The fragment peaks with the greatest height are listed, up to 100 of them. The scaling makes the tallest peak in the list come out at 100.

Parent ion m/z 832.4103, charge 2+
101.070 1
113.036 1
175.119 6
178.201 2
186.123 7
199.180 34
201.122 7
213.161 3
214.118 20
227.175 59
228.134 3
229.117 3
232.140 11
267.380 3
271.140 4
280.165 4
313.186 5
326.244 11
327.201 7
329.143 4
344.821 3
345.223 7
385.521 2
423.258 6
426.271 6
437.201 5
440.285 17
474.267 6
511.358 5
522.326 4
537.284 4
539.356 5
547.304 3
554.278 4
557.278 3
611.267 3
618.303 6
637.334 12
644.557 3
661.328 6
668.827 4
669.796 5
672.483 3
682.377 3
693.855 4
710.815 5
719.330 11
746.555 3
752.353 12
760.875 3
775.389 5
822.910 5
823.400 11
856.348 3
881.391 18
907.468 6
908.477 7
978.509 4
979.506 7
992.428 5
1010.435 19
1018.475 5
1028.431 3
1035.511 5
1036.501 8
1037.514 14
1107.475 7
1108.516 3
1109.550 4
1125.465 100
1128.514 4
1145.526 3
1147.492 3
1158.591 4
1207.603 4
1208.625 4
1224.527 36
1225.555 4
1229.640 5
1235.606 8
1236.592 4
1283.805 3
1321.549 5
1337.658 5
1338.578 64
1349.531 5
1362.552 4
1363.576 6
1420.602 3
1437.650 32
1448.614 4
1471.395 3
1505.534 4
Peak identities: [(175.119, "y1"), (186.123, "internal VN-CO"), (199.180, "a2"), (213.161, "internal LV"), (214.118, "internal VN"), (227.175, "b2"), (232.140, "y2"), (313.186, "internal VNV"), (326.244, "b3"), (327.201, "internal LVN"), (329.143, "internal NVD"), (345.223, "y3"), (423.258, "b4-NH3"), (426.271, "internal LVNV"), (440.285, "b4"), (474.267, "y4"), (511.358, "a5"), (522.326, "b5-NH3"), (539.356, "b5"), (637.334, "y5"), (669.796, "y11++"), (710.815, "y12-NH3++"), (719.330, "y12++"), (752.353, "y6"), (823.400, "parent-H2O++"), (881.391, "y7"), (992.428, "y8-H2O"), (1010.435, "y8"), (1107.475, "y9-H2O"), (1125.465, "y9"), (1224.527, "y10"), (1321.549, "y11-NH3"), (1338.578, "y11"), (1420.602, "y12-NH3"), (1437.650, "y12")]
Candidate: LLVNVDEEDYELGR
Probability: 0.99
Formula: C72H114N18O27; Mass error: -2.4 ppm; Bonds covered: 12 of 13; Precursor neutral mass: 1662.806 Da

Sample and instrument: Recorded for this sample: run type: standard. Precursors were fragmented using HCD. These are synthetic peptides, not a digest.